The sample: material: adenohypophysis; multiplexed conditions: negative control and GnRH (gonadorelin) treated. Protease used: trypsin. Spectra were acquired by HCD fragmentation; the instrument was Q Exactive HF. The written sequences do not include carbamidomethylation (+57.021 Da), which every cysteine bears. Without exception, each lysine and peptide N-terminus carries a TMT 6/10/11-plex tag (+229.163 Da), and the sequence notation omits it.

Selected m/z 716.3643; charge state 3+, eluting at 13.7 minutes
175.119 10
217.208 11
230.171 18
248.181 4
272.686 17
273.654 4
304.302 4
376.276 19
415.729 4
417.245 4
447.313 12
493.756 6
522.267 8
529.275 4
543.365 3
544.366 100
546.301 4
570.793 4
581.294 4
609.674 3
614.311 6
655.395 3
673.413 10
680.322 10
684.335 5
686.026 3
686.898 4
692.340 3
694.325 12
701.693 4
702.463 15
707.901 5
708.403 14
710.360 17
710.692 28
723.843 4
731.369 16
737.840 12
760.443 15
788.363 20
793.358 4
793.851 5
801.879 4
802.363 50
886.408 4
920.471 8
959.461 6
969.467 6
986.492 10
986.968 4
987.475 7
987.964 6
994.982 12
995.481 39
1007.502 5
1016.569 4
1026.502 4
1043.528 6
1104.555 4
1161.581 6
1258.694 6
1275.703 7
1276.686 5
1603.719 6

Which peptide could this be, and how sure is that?
CRPNTQGPSCSEPAK
Assignment confidence: 99%

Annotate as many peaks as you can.
230.171: tag ion, 272.686: y3^2, 273.654: b2^2, 376.276: y1, 447.313: y2, 493.756: b6^2, 522.267: b7^2, 529.275: b2-17, 544.366: y3, 546.301: b2, 570.793: b8^2, 581.294: y9^2, 614.311: b9^2, 655.395: y4-18, 673.413: y4, 694.325: b10^2, 710.360: precursor-18^3, 710.692: precursor-17^3, 737.840: b11^2, 760.443: y5, 793.358: b12-18^2, 793.851: b12-17^2, 802.363: b12^2, 886.408: b14^2, 920.471: y6, 1007.502: y7, 1026.502: b7-17, 1043.528: b7, 1104.555: y8, 1161.581: y9, 1603.719: b12

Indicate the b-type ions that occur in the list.
b2, b6, b7, b8, b9, b10, b11, b12 and b14.

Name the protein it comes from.
Laminin subunit alpha-5 (Lama5, F1MAN8), residues 854 to 868.

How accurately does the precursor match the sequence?
The calculated value is m/z 716.3628, and the resulting error is +2.1 ppm.

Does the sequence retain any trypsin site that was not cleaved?
Missed sites: 0.